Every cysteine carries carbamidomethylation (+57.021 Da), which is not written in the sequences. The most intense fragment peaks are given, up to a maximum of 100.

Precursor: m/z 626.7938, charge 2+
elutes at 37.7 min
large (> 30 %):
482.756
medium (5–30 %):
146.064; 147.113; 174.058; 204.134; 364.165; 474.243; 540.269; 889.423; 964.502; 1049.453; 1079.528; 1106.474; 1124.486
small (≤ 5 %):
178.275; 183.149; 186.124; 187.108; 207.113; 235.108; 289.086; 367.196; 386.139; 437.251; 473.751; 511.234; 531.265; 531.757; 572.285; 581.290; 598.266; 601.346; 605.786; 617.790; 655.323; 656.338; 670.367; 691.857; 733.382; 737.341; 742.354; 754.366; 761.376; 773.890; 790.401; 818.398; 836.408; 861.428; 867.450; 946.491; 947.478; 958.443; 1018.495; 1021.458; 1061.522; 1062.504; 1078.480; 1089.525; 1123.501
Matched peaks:
ion	m/z
a1	146.064
y1	147.113
b1	174.058
y2-H2O	186.124
y2-NH3	187.108
y2	204.134
internal-SF-CO	207.113
internal-SF	235.108
b2	289.086
y3	364.165
b3	386.139
y8-H2O++	473.751
y8-NH3++	474.243
y8++	482.756
y4	511.234
y9-H2O++	531.265
y9-NH3++	531.757
y9++	540.269
y5	598.266
internal-PIRSF	601.346
p-H2O++	617.790
b5	655.323
y6-NH3	737.341
b6	742.354
y6	754.366
internal-PIRSFC	761.376
a7	861.428
y7	867.450
b7	889.423
y8-H2O	946.491
y8-NH3	947.478
y8	964.502
a8	1021.458
b8	1049.453
y9-H2O	1061.522
y9-NH3	1062.504
a9	1078.480
y9	1079.528
b9	1106.474
Potential peptides:
  [+42.0106]-MDPIRSFCGK, 99%
Mods: acetylation on the N-terminus; Monoisotopic mass: 1251.5740 Da; Precursor error: -0.8 ppm; Share of listed intensity explained: 86%; Protein: Spindle and kinetochore-associated protein 3 (SKA3, Q8IX90); Organism: Homo sapiens; Neutral mass: 1251.573 Da

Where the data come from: The study covers Homo sapiens and Mus musculus. The digest was prepared with trypsin. Spectra were acquired by HCD fragmentation; the instrument was Orbitrap Fusion Lumos.